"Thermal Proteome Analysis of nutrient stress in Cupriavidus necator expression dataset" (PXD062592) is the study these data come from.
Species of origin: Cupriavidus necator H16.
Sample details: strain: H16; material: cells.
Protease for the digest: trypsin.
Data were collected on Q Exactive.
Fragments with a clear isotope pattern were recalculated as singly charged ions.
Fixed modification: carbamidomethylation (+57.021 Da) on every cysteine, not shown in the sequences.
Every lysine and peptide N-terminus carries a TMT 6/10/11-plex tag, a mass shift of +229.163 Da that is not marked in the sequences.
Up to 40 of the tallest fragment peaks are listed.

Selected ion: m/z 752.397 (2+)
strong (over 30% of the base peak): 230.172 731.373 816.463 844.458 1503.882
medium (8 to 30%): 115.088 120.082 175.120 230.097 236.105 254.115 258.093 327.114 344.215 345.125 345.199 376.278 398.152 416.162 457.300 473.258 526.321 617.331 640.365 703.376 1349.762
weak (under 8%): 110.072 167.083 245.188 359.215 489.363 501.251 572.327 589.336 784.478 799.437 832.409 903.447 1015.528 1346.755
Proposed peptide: NLCNIPCSALL
Assignment confidence: secure
Chemical formula: C61[13C]4H111N16[15N]O19S2; Cleavages seen: 6 of 10; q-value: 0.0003; From protein: Lysozyme C (LYZ, P00698); Organism: Gallus gallus; Observed mass: 1502.779 Da; Specificity: one end was not made by the enzyme; Residues whose order the peaks leave open: P6-A9
Peak labels: 230.172 -> tag ion | 245.188 -> y2 | 327.114 -> int. PCS-H2O | 344.215 -> b1 | 345.125 -> int. PCS | 416.162 -> int. PCSA | 457.300 -> b2 | 501.251 -> int. LCNI | 589.336 -> a3 | 617.331 -> b3 | 703.376 -> a4 | 731.373 -> b4 | 816.463 -> a5 | 844.458 -> b5